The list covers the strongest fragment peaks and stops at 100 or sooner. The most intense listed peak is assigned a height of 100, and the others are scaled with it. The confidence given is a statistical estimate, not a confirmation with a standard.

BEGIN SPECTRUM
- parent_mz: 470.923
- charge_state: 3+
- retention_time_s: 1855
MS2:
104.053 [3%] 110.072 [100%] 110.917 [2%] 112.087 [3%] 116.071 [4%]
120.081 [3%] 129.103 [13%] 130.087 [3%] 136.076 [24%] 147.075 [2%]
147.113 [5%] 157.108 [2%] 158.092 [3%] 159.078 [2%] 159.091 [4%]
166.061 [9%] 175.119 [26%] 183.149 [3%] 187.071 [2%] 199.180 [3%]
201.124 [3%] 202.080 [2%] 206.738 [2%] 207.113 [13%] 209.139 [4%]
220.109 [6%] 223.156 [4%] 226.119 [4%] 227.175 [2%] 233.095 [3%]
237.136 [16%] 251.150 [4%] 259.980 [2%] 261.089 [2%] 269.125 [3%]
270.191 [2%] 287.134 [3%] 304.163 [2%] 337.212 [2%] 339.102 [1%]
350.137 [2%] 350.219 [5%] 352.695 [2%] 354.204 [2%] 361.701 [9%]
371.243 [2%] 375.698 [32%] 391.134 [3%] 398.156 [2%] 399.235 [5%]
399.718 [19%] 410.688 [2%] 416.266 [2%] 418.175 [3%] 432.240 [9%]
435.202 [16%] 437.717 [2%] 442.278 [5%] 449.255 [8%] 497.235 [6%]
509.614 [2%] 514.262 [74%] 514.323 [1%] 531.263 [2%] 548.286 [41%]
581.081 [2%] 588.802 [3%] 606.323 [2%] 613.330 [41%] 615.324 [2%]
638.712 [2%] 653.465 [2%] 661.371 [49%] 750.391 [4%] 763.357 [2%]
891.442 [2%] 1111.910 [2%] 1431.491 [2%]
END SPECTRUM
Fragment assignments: 175.119 (y1), 304.163 (y2), 435.202 (y3), 548.286 (y4), 661.371 (y5), 399.718 (y6 2+), 449.255 (y7 2+), 270.191 (b2), 399.235 (b3), 514.262 (b4), 613.330 (b5), 750.391 (b6), 375.698 (b6 2+), 432.240 (b7 2+), 157.108 (y1-H2O), 158.092 (y1-NH3), 287.134 (y2-NH3), 418.175 (y3-NH3), 531.263 (y4-NH3), 497.235 (b4-NH3), 371.243 (a3), 199.180 (int. LL-CO), 209.139 (int. VH-CO), 223.156 (int. HL-CO), 227.175 (int. LL), 233.095 (int. ME-CO), 237.136 (int. VH), 251.150 (int. HL), 261.089 (int. ME), 350.219 (int. VHL), 104.053 (Imm-M), 110.072 (Imm-H), 112.087 (Imm-R-NH3)
Peptide candidates:
1) RIEDVHLLMER [0.99]
Mods: none
Formula: C60H103N19O18S
Backbone bonds with an ion: 9 of 10
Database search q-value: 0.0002
Species: Salmo salar
Measured neutral mass: 1409.747 Da
Order taken from the database: R1-I2

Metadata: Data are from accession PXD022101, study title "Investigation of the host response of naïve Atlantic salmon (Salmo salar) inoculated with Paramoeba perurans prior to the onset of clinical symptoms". The biological source of the sample is Salmo salar. Peptides were produced with trypsin as the protease. Fragmentation by HCD; spectra measured on Q Exactive.